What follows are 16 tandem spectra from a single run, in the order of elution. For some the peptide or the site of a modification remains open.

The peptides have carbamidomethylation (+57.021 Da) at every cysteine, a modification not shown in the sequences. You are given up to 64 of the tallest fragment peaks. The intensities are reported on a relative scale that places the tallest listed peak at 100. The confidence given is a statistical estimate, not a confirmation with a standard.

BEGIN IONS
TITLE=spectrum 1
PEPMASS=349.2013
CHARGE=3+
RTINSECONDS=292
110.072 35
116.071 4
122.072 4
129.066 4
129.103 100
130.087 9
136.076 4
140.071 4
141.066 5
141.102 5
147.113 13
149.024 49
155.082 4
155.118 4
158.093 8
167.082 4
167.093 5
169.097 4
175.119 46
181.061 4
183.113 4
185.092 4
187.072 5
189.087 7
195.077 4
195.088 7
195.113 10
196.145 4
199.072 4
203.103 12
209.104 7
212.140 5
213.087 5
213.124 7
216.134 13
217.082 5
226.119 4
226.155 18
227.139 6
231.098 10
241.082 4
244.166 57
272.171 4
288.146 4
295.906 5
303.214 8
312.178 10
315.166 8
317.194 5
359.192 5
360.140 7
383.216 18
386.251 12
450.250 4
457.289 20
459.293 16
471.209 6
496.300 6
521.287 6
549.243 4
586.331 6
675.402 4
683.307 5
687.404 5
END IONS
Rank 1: KTEEVSKPK
ID confidence: 0.99
Mods: none | Elemental formula: C45H80N12O16 | Cleavages seen: 4 of 8 | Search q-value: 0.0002 | Source protein: Calpastatin (Cast, P51125) | Order not fixed by the main ion series: K1-E3, E4-V5, S6-K7
Fragment matches:
- 147.113: y1
- 244.166: y2
- 459.293: y4
- 687.404: y6
- 359.192: b3
- 450.250: b8^2
- 129.103: y1-H2O
- 130.087: y1-NH3
- 226.155: y2-H2O
- 227.139: y2-NH3
- 212.140: b2-H2O
- 213.124: b2-NH3
- 471.209: b4-NH3

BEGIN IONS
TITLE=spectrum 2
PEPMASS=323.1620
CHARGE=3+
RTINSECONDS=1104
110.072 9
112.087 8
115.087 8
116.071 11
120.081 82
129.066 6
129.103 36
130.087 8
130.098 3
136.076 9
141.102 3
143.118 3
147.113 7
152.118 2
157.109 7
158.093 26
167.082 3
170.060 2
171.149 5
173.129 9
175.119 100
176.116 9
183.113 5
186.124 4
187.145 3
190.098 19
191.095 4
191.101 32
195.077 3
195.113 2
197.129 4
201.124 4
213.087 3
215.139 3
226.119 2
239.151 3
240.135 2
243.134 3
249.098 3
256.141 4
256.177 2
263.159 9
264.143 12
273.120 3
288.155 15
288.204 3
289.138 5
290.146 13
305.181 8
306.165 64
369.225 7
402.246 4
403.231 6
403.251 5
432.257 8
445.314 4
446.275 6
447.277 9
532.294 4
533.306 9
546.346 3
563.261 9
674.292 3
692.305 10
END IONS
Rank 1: FKECLDR
ID confidence: 0.98
Mods: only the fixed ones | Elemental formula: C41H66N12O13S | Cleavages seen: 5 of 6 | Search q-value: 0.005 | Source protein: N-alpha-acetyltransferase 15, NatA auxiliary subunit (Naa15, Q80UM3) | Order not fixed by the main ion series: F1-K2
Fragment matches:
- 175.119: y1
- 290.146: y2
- 403.231: y3
- 563.261: y4
- 692.305: y5
- 157.109: y1-H2O
- 158.093: y1-NH3
- 273.120: y2-NH3
- 674.292: y5-H2O
- 112.087: R-NH3 immonium
- 120.081: F immonium

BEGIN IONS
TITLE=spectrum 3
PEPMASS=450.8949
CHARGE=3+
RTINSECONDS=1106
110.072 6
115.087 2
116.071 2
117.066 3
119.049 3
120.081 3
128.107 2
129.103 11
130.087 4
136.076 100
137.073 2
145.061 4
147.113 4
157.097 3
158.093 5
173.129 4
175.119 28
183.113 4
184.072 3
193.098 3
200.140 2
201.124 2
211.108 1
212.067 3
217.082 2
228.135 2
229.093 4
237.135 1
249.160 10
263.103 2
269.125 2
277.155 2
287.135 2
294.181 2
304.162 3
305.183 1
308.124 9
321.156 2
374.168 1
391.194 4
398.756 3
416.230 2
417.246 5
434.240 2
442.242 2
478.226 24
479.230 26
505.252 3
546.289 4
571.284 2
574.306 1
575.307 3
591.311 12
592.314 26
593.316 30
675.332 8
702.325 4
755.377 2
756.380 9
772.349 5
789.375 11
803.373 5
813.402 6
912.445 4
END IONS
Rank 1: NNLPSNDSSKFK
ID confidence: 0.90
Mods: none | Elemental formula: C57H91N17O21 | Cleavages seen: 5 of 11 | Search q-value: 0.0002 | Source protein: Nucleolar transcription factor 1 (Ubtf, P25976) | Order not fixed by the main ion series: S5-K10
Fragment matches:
- 147.113: y1
- 294.181: y2
- 912.445: y8
- 505.252: y9^2
- 229.093: b2
- 129.103: y1-H2O
- 130.087: y1-NH3
- 277.155: y2-NH3
- 212.067: b2-NH3
- 120.081: F immonium
Probably mixed in: SGYLSSER [z=2] - b2 145.061, y1 175.119, y2 304.162, b3 308.124, y3 391.194, y4 478.226, y5 591.311

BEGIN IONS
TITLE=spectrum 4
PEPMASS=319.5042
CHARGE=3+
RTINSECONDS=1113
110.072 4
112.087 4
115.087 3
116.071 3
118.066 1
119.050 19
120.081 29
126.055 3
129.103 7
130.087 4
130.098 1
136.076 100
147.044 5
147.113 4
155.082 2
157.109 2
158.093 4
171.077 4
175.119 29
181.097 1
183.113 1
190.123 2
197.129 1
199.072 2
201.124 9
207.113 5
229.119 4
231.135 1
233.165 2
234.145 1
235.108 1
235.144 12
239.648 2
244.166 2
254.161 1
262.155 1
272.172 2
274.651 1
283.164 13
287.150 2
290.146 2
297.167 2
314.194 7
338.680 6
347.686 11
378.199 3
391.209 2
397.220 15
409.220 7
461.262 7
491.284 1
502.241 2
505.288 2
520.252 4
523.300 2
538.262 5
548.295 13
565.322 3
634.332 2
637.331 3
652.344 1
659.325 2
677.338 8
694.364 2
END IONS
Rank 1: YVESFRR
ID confidence: 0.99
Mods: none | Elemental formula: C43H65N13O12 | Cleavages seen: 5 of 6 | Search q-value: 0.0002 | Source protein: Histamine N-methyltransferase (Hnmt, Q91VF2) | Order not fixed by the main ion series: F5-R6
Fragment matches:
- 175.119: y1
- 239.648: y3^2
- 565.322: y4
- 283.164: y4^2
- 694.364: y5
- 347.686: y5^2
- 397.220: y6^2
- 157.109: y1-H2O
- 158.093: y1-NH3
- 314.194: y2-NH3
- 461.262: y3-NH3
- 231.135: y3-NH3^2
- 548.295: y4-NH3
- 274.651: y4-NH3^2
- 677.338: y5-NH3
- 338.680: y5-H2O^2
- 235.144: a2
- 201.124: VE-CO internal
- 207.113: SF-CO internal
- 229.119: VE internal
- 235.108: SF internal
- 391.209: SFR internal
- 520.252: ESFR internal
- 112.087: R-NH3 immonium
- 120.081: F immonium
- 136.076: Y immonium

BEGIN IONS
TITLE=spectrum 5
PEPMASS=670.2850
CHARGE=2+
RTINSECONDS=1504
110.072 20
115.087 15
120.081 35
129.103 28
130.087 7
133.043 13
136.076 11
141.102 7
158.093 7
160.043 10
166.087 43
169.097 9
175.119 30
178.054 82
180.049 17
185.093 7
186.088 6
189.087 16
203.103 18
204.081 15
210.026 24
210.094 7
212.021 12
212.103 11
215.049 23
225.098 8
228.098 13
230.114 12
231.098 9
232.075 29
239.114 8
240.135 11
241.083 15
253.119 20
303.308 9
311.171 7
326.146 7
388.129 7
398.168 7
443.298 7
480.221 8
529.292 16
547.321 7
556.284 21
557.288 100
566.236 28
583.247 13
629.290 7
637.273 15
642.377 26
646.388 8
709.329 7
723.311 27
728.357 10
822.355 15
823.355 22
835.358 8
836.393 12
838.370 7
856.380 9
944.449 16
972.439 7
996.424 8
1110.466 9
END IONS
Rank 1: ACSSVSHTQESF
ID confidence: 0.90
Mods: only the fixed ones | Elemental formula: C54H82N16O22S | Cleavages seen: 4 of 11 | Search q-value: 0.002 | Source protein: Spermatogenesis-associated protein 6 (Spata6, Q3U6K5) | Order not fixed by the main ion series: A1-C2, S3-V5, S6-E10
Fragment matches:
- 166.087: y1
- 253.119: y2
- 835.358: y7
- 232.075: b2
- 388.129: b4-H2O
- 204.081: a2
- 110.072: H immonium
- 120.081: F immonium
- 133.043: C(cam) immonium
Probably mixed in: DGNKVDVVGATQGQAGSCSR [z=3] - y1 175.119, y5 566.236, b6 629.290, y6 637.273, b7 728.357, y8 822.355

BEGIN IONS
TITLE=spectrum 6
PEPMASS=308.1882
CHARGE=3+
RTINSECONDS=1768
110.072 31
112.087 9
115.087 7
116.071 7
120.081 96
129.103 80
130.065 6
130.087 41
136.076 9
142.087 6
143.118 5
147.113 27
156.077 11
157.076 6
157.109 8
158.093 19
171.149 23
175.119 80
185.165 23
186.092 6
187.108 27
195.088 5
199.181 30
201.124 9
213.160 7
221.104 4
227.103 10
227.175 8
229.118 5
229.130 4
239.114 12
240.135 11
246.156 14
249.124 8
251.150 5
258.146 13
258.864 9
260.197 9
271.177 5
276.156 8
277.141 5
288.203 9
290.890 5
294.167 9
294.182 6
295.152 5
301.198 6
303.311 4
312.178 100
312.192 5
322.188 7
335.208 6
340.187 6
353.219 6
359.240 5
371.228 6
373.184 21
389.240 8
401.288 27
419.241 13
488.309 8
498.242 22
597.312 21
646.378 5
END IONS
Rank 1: LLVVADHR
ID confidence: 0.99
Mods: none | Elemental formula: C41H71N13O11 | Cleavages seen: 5 of 7 | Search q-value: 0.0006 | Source protein: Disintegrin and metalloproteinase domain-containing protein 17 (Adam17, Q9Z0F8) | Order not fixed by the main ion series: A5-D6
Fragment matches:
- 175.119: y1
- 312.178: y2
- 498.242: y4
- 597.312: y5
- 227.175: b2
- 157.109: y1-H2O
- 158.093: y1-NH3
- 294.167: y2-H2O
- 295.152: y2-NH3
- 199.181: a2
- 110.072: H immonium
- 112.087: R-NH3 immonium

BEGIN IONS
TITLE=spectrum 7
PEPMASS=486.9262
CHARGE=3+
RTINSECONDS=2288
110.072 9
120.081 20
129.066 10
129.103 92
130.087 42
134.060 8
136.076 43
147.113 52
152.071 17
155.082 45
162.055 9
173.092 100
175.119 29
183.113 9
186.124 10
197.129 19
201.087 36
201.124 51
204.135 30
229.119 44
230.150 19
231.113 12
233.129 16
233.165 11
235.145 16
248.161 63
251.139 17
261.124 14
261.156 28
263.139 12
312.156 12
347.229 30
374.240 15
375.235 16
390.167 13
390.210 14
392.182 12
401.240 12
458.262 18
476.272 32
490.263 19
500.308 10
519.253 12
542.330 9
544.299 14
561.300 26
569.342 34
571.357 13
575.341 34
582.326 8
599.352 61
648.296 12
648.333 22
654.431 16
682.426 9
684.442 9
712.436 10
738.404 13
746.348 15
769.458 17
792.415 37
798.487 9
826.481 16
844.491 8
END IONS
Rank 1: IRELGIEEESQR
ID confidence: 0.90
Mods: none | Elemental formula: C60H103N19O23 | Cleavages seen: 6 of 11 | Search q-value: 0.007 | Source protein: Coiled-coil domain containing 170 (Ccdc170, D3YXL0) | Order not fixed by the main ion series: I1-G5, S10-Q11
Fragment matches:
- 175.119: y1
- 390.210: y3
- 519.253: y4
- 648.296: y5
- 569.342: b5
- 682.426: b6
- 654.431: a6

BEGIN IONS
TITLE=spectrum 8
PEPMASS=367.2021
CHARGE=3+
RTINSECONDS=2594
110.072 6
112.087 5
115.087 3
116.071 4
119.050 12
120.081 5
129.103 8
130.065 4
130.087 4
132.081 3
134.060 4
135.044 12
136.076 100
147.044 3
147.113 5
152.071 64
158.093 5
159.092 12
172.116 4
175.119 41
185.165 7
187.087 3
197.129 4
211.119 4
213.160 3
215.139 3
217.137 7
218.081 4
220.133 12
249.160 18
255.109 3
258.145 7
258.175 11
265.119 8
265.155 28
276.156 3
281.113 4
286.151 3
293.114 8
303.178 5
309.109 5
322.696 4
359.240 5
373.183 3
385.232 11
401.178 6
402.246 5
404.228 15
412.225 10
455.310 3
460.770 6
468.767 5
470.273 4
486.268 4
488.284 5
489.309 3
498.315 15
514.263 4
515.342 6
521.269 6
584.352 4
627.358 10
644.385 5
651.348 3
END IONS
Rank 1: KERTAHTEK
ID confidence: 0.70
Fragment matches:
- 147.113: y1
- 276.156: y2
- 514.263: y4
- 258.145: b2
- 129.103: y1-H2O
- 130.087: y1-NH3
- 110.072: H immonium
- 112.087: R-NH3 immonium

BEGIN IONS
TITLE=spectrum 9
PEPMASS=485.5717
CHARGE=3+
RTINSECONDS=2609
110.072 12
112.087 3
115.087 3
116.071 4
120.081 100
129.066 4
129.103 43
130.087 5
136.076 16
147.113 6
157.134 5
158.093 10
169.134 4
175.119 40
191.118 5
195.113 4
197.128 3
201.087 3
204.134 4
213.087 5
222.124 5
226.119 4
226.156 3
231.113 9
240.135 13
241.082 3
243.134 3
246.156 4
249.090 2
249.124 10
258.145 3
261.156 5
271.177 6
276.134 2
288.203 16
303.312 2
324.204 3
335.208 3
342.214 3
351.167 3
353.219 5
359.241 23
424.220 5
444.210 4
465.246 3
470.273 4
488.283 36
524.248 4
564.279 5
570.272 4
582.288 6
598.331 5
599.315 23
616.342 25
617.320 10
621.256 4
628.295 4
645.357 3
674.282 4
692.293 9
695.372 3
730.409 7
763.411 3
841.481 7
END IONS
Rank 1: M(+15.99)TKEDAFQEAIR
ID confidence: 0.99
Mods: oxidation on M1 | Elemental formula: C61H99N17O22S | Cleavages seen: 8 of 11 | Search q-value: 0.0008 | Source protein: Pulmonary surfactant-associated protein B (Sftpb, P50405) | Order not fixed by the main ion series: M1-T2, K3-D5
Fragment matches:
- 175.119: y1
- 288.203: y2
- 359.241: y3
- 488.283: y4
- 616.342: y5
- 763.411: y6
- 249.090: b2
- 621.256: b5
- 692.293: b6
- 158.093: y1-NH3
- 271.177: y2-NH3
- 342.214: y3-NH3
- 470.273: y4-H2O
- 598.331: y5-H2O
- 599.315: y5-NH3
- 628.295: b6-CH4SO
- 674.282: b6-H2O
- 201.087: EA internal
- 240.135: KE-H2O internal
- 258.145: KE internal
- 276.134: FQ internal
- 444.210: KEDA internal
- 112.087: R-NH3 immonium
- 120.081: F immonium

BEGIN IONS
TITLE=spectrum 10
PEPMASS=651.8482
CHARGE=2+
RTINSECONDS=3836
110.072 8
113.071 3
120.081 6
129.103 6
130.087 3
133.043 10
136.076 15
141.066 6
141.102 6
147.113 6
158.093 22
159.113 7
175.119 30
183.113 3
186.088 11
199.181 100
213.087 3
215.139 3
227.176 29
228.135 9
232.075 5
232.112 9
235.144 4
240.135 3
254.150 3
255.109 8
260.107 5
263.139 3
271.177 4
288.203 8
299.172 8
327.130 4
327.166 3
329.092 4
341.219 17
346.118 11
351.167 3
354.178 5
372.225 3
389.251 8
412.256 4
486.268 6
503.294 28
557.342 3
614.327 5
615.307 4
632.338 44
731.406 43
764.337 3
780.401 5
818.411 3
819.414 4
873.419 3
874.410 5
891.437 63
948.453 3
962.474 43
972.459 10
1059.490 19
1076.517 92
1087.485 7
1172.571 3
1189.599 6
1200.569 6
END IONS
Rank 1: LINACVENTLR
ID confidence: 0.99
Mods: only the fixed ones | Elemental formula: C54H95N17O18S | Cleavages seen: 10 of 10 | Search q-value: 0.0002 | Source protein: Phospholipid-transporting ATPase ABCA3 (Abca3, Q8R420) | Order not fixed by the main ion series: none
Fragment matches:
- 175.119: y1
- 288.203: y2
- 389.251: y3
- 503.294: y4
- 632.338: y5
- 731.406: y6
- 891.437: y7
- 962.474: y8
- 1076.517: y9
- 1189.599: y10
- 227.176: b2
- 341.219: b3
- 412.256: b4
- 158.093: y1-NH3
- 271.177: y2-NH3
- 372.225: y3-NH3
- 486.268: y4-NH3
- 614.327: y5-H2O
- 615.307: y5-NH3
- 873.419: y7-H2O
- 874.410: y7-NH3
- 1059.490: y9-NH3
- 1172.571: y10-NH3
- 199.181: a2
- 186.088: NA internal
- 215.139: TL internal
- 228.135: IN internal
- 232.075: AC internal
- 232.112: CV-CO internal
- 260.107: CV internal
- 299.172: INA internal
- 346.118: NAC internal
- 133.043: C(cam) immonium

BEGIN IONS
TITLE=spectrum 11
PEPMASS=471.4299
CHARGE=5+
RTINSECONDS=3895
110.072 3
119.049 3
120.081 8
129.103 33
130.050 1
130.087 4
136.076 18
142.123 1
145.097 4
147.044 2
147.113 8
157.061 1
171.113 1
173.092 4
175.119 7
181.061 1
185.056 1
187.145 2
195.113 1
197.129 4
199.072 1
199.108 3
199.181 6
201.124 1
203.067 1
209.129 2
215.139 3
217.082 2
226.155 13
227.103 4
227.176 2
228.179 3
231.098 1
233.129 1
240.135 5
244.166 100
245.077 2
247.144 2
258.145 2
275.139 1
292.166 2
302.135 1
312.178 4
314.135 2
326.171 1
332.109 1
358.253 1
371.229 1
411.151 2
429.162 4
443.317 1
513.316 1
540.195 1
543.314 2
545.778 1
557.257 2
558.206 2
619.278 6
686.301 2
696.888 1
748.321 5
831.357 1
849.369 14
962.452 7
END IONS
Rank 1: YKPESDELTAEKITEFCHR
ID confidence: 0.99
Mods: only the fixed ones | Elemental formula: C102H157N27O35S | Cleavages seen: 9 of 18 | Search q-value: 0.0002 | Source protein: Protein disulfide-isomerase (P4hb, P09103) | Order not fixed by the main ion series: Y1-K2, E4-E7, T9-E11, K12-T14, F16-C17
Fragment matches:
- 175.119: y1
- 312.178: y2
- 619.278: y4
- 748.321: y5
- 545.778: y8^2
- 292.166: b2
- 195.113: b3^2
- 849.369: b7
- 962.452: b8
- 275.139: b2-NH3
- 831.357: b7-H2O
- 302.135: TAE internal
- 314.135: PES internal
- 332.109: ESD internal
- 371.229: EKI internal
- 429.162: PESD internal
- 558.206: PESDE internal
- 110.072: H immonium
- 120.081: F immonium
- 136.076: Y immonium

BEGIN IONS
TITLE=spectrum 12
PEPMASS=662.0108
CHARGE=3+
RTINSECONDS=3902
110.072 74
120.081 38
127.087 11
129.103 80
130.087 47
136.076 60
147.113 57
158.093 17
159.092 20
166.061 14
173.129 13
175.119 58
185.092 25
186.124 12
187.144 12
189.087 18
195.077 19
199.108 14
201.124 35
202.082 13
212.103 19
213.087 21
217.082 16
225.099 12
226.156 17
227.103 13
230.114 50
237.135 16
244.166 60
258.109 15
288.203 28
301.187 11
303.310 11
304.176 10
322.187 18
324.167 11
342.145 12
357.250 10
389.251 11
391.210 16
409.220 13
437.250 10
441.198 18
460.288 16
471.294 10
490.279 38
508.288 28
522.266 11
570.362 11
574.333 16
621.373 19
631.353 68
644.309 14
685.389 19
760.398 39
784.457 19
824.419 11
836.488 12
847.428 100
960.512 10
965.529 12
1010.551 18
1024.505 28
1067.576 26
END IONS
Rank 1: ALHSVINSSDISEGNATLR
ID confidence: 0.99
Mods: none | Elemental formula: C82H138N26O31 | Cleavages seen: 13 of 18 | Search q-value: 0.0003 | Source protein: Coiled-coil domain-containing protein 15 (Ccdc15, Q8C9M2) | Order not fixed by the main ion series: A1-H3, N7-D10
Fragment matches:
- 175.119: y1
- 288.203: y2
- 389.251: y3
- 460.288: y4
- 574.333: y5
- 631.353: y6
- 760.398: y7
- 847.428: y8
- 960.512: y9
- 322.187: b3
- 409.220: b4
- 508.288: b5
- 621.373: b6
- 1024.505: b10
- 158.093: y1-NH3
- 186.124: y3-H2O^2
- 304.176: b3-H2O
- 391.210: b4-H2O
- 490.279: b5-H2O
- 324.167: HSV internal
- 437.250: LHSV internal
- 110.072: H immonium

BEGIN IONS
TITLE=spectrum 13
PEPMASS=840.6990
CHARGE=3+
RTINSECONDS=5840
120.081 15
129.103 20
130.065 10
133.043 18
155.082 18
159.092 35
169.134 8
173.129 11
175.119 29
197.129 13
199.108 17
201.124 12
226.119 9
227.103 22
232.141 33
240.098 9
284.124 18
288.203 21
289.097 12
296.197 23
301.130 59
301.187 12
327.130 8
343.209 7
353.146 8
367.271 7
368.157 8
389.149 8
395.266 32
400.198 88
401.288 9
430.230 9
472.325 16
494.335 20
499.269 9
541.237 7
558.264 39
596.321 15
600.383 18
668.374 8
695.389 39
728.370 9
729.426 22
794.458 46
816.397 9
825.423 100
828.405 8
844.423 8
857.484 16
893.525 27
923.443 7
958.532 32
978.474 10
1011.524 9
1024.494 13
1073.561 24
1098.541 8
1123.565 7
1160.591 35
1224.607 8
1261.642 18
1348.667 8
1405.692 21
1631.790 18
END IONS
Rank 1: DLCQSECAQCWASVPGIPNDGR
ID confidence: 0.90
Mods: only the fixed ones | Elemental formula: C102H158N32O37S3 | Cleavages seen: 7 of 21 | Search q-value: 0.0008 | Source protein: Ankyrin-3 (Ank3, G5E8K5) | Order not fixed by the main ion series: D1-C3, Q4-A12, S13-V14, G16-I17, P18-D20
Fragment matches:
- 175.119: y1
- 232.141: y2
- 558.264: y5
- 728.370: y7
- 825.423: y8
- 1011.524: y10
- 389.149: b3
- 541.237: y5-NH3
- 201.124: a2
- 327.130: PND internal
- 133.043: C(cam) immonium
- 159.092: W immonium

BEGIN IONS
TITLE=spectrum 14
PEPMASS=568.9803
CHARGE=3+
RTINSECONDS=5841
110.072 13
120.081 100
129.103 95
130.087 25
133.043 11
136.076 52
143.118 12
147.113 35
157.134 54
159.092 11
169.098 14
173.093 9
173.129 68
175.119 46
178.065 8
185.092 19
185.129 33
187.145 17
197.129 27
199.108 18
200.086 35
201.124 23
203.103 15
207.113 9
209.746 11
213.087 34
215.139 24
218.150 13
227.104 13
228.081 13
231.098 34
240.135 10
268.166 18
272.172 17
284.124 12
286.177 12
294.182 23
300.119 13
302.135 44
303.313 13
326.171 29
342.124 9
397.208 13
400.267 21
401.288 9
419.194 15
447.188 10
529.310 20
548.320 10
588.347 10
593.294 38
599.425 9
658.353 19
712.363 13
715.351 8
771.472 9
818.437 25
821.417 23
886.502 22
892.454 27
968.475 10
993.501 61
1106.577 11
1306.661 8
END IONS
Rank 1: LAITEAITAYEEKPR
ID confidence: 0.95
Mods: none | Elemental formula: C76H125N19O25 | Cleavages seen: 11 of 14 | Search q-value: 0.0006 | Source protein: Dynein axonemal heavy chain 11 (Dnah11, E9Q7N9) | Order not fixed by the main ion series: L1-A2, I3-T4, E5-A6
Fragment matches:
- 175.119: y1
- 272.172: y2
- 400.267: y3
- 529.310: y4
- 658.353: y5
- 821.417: y6
- 892.454: y7
- 993.501: y8
- 1106.577: y9
- 1306.661: y11
- 185.129: b2
- 157.134: a2
- 268.166: AIT-H2O internal
- 284.124: TEA-H2O internal
- 286.177: AIT internal
- 302.135: TEA internal
- 136.076: Y immonium

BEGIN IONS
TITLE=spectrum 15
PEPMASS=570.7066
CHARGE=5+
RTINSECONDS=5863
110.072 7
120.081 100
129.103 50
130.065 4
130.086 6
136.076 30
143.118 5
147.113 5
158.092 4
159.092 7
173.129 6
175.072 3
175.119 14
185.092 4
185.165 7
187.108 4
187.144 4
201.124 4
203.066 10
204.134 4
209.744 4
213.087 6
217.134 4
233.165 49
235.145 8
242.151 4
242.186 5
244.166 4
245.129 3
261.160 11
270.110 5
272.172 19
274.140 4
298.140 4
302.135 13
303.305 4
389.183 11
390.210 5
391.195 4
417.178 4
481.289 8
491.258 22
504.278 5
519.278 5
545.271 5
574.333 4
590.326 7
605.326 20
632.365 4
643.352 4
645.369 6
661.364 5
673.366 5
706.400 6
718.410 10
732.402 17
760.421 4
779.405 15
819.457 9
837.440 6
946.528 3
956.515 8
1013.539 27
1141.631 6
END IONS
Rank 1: LKSYENQKPPFDAKNPFLAAVTTNR
ID confidence: 0.90
Mods: none | Elemental formula: C129H201N35O38 | Cleavages seen: 7 of 24 | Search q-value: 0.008 | Source protein: NADPH--cytochrome P450 reductase (Por, P37040) | Order not fixed by the main ion series: L1-K2, S3-L18, T23-N24
Fragment matches:
- 175.119: y1
- 390.210: y3
- 491.258: y4
- 590.326: y5
- 661.364: y6
- 732.402: y7
- 242.186: b2
- 158.092: y1-NH3
- 643.352: y6-H2O
- 242.151: AAV internal
- 120.081: F immonium
- 136.076: Y immonium
Probably mixed in: FLSDVYPDGFKGHTLTLSER [z=4] - b2 261.160, y3 391.195, y4 504.278, y5 605.326, y6 718.410, y7 819.457, y8 956.515, y9 1013.539, y10 1141.631

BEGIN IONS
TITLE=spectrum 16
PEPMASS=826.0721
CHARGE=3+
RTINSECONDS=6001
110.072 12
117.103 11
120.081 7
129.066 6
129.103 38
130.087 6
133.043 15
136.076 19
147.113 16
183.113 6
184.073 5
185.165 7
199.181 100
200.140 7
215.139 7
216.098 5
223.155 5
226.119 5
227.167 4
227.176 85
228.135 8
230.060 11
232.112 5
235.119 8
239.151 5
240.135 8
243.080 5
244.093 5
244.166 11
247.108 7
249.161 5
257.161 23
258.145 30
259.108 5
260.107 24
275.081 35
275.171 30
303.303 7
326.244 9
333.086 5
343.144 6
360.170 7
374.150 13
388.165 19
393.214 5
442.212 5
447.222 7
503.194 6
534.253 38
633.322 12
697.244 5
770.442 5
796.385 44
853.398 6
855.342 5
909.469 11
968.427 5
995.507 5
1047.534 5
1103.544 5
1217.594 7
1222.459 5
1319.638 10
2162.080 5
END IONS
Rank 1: LLVCNIDGCLTNGHIYVSGDQK
ID confidence: 0.99
Mods: only the fixed ones | Elemental formula: C105H170N30O35S2 | Cleavages seen: 11 of 21 | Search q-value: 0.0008 | Source protein: N-acylneuraminate cytidylyltransferase (Cmas, Q99KK2) | Order not fixed by the main ion series: C4-T11, G13-H14, G19-D20
Fragment matches:
- 147.113: y1
- 275.171: y2
- 447.222: y4
- 534.253: y5
- 633.322: y6
- 796.385: y7
- 909.469: y8
- 1103.544: y10
- 1217.594: y11
- 227.176: b2
- 326.244: b3
- 129.103: y1-H2O
- 130.087: y1-NH3
- 257.161: y2-H2O
- 258.145: y2-NH3
- 199.181: a2
- 200.140: NI-CO internal
- 215.139: LT internal
- 216.098: TN internal
- 228.135: NI internal
- 232.112: VC-CO internal
- 244.093: DQ internal
- 260.107: VC internal
- 275.081: CN internal
- 333.086: DGC internal
- 374.150: VCN internal
- 388.165: CNI internal
- 503.194: CNID internal
- 110.072: H immonium
- 133.043: C(cam) immonium
- 136.076: Y immonium

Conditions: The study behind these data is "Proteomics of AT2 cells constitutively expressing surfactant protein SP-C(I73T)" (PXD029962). Source species: Mus musculus. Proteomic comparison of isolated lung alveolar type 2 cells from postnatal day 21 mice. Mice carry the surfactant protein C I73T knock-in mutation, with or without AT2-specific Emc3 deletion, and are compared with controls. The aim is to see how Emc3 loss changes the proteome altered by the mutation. Recorded for this sample: strain: C57BL/6J; material: isolated lung alveolar type 2 cells; genotype: Sftpc I73T knock-in (I73T/CreERT). Digestion: trypsin. The instrument in this experiment was Q Exactive HF; ions were fragmented by HCD.